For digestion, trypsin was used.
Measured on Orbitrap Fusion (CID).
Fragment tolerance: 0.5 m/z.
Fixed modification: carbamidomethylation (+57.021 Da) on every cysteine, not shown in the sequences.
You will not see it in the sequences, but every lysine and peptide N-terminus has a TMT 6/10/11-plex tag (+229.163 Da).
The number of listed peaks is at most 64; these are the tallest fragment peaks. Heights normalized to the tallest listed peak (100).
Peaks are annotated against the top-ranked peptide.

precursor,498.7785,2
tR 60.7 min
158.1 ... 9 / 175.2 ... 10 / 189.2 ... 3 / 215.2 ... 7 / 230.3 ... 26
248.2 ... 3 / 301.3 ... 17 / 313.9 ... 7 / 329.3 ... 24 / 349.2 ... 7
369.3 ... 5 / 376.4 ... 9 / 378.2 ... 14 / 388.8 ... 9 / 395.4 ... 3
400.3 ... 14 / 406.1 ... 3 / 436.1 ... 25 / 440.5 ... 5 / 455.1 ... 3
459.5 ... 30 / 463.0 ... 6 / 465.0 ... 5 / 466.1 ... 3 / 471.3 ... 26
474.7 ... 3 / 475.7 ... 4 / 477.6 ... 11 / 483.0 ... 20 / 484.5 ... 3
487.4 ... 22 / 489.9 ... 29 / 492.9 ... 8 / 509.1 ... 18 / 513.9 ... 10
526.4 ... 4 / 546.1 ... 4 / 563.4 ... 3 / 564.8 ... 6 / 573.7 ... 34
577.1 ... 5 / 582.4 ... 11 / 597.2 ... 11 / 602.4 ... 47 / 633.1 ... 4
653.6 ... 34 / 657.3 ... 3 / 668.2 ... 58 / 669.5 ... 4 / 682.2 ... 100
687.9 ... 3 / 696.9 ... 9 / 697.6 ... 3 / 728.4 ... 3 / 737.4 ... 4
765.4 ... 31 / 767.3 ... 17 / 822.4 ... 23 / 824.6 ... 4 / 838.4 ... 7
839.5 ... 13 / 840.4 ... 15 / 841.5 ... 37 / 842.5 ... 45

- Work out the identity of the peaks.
  158.1 = y1-NH3, 175.2 = y1, 215.2 = y2-NH3, 301.3 = a1, 329.3 = b1, 378.2 = y3-NH3, 400.3 = b2, 471.3 = b3, 489.9 = precursor-H2O^2+, 526.4 = y4, 597.2 = y5, 602.4 = b4, 668.2 = y6, 737.4 = a5, 765.4 = b5, 822.4 = b6

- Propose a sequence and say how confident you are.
  VAAMYGR, 0.99